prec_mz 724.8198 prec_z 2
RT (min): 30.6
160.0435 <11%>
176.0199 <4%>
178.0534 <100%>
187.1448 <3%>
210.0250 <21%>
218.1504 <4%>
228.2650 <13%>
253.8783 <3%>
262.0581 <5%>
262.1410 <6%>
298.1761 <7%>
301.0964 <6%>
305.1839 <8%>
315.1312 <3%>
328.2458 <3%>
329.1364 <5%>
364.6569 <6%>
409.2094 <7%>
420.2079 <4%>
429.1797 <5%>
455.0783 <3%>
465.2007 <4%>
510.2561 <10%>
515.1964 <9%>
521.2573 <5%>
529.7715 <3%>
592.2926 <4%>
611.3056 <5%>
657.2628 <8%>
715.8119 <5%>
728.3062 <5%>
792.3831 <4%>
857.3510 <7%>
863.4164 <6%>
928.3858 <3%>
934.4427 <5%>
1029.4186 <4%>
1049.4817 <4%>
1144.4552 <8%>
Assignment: M[Oxidation]AAGAD[Dehydrated]AAAEATDSAK [low, 40%]; other [low, 60%]
Measured neutral mass: 1447.625 Da
Identified fragments: y2 218.1504 | y3 305.1839 | y4 420.2079 | y5 521.2573 | y6 592.2926 | y8 792.3831 | y9 863.4164 | y10 934.4427 | b6 515.1964 | b8 657.2628 | b9 728.3062 | b10 857.3510 | b11 928.3858 | b12 1029.4186 | b13 1144.4552 | parent-H2O++ 715.8119

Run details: In terms of species, the sample is from Temnothorax nylanderi. The study asks how the cestode Anomotaenia brevis changes its ant intermediate host Temnothorax nylanderi, which lives longer and changes behaviour and colour when infected. Haemolymph proteomes of infected ants and uninfected ants were compared to find parasite-secreted proteins and shifts in host proteins. Digest: trypsin. The mass spectrometer used was Q Exactive HF, with HCD as the fragmentation method.